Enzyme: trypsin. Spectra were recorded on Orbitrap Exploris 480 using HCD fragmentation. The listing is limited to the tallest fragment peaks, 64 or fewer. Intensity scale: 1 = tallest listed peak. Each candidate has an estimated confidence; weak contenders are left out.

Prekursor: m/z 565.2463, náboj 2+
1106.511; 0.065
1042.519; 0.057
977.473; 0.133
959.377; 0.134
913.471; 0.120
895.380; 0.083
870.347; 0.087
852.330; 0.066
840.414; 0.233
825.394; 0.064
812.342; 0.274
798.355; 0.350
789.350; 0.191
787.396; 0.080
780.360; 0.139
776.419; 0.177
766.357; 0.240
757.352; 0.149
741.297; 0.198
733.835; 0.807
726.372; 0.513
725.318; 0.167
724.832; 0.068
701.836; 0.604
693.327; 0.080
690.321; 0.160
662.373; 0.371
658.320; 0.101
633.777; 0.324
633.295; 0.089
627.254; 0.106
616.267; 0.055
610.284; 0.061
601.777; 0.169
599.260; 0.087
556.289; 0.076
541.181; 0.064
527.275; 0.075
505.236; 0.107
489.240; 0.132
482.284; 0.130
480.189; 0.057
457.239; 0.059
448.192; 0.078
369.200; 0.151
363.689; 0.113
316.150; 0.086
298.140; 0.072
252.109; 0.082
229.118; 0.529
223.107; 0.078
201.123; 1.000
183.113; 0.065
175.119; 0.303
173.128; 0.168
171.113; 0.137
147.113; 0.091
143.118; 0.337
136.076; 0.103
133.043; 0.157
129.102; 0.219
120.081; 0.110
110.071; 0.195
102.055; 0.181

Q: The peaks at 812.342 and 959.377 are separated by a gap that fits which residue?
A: Here the gap is 147.035, a match for methionine (M) with oxidation with its residue mass of 147.035.

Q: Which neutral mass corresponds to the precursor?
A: 1128.478 Da, which is the difference m/z − 1.00728 multiplied by 2.

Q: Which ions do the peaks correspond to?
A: y1 = 147.113; y5 = 610.284; y7 = 812.342; y8 = 959.377; y8²⁺ = 480.189; b2 = 171.113; y1-H2O = 129.102; y2-NH3 = 201.123; y8-CH4SO = 895.380; y8-CH4SO²⁺ = 448.192; a2 = 143.118; imm Y = 136.076

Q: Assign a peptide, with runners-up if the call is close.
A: GLM(+15.99)SDDYNAK
Reliability: 0.99
Another precursor seems to contribute: VESLC(+57.02)EHNPM(+15.99)LGHR (3+), giving y1 = 175.119; b2 = 229.118; b3 = 316.150; y3 = 369.200; y4 = 482.284; y6 = 726.372; y7 = 840.414; y8 = 977.473; y9 = 1106.511